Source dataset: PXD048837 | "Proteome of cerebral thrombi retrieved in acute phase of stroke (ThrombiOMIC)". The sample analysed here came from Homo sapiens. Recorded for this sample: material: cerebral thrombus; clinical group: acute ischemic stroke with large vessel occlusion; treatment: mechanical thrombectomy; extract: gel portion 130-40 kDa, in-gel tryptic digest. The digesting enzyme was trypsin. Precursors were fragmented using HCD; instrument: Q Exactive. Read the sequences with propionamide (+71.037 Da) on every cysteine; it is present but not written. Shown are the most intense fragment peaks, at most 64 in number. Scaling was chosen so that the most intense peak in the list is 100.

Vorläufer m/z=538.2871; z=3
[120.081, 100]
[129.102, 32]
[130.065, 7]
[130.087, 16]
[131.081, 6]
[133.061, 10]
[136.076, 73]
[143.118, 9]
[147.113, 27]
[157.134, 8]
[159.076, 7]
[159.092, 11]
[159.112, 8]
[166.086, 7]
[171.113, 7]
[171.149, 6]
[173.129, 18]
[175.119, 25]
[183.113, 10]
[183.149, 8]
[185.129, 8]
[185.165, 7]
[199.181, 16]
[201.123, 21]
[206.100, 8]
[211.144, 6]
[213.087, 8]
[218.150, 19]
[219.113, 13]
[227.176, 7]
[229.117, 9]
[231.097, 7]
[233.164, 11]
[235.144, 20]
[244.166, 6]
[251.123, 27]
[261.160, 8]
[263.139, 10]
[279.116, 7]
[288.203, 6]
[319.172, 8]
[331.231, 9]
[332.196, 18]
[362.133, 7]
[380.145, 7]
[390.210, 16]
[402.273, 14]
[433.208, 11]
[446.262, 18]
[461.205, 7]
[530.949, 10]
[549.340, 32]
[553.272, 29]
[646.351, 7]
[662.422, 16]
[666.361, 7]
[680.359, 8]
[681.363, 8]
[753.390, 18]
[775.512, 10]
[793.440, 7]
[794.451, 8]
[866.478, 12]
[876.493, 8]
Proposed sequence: ESYVETELIFALAK 99%
Mods: none; Chemical formula: C75H117N15O24; Theoretical neutral mass: 1611.8396 Da; Precursor mass error: -0.1 ppm; Share of listed intensity explained: 45%; Cleavages seen: 8 of 13; Source protein: Clathrin heavy chain 1 (CLTC, Q00610); Residues: 1166-1179; Species: Homo sapiens; Residues the ladder does not order: E1-Y3, V4-E7
Explained peaks: 147.113 y1, 218.150 y2, 331.231 y3, 402.273 y4, 549.340 y5, 662.422 y6, 775.512 y7, 380.145 b3, 129.102 y1-H2O, 130.087 y1-NH3, 201.123 y2-NH3, 362.133 b3-H2O, 461.205 b4-H2O, 332.196 int. IFA, 120.081 imm(F), 136.076 imm(Y)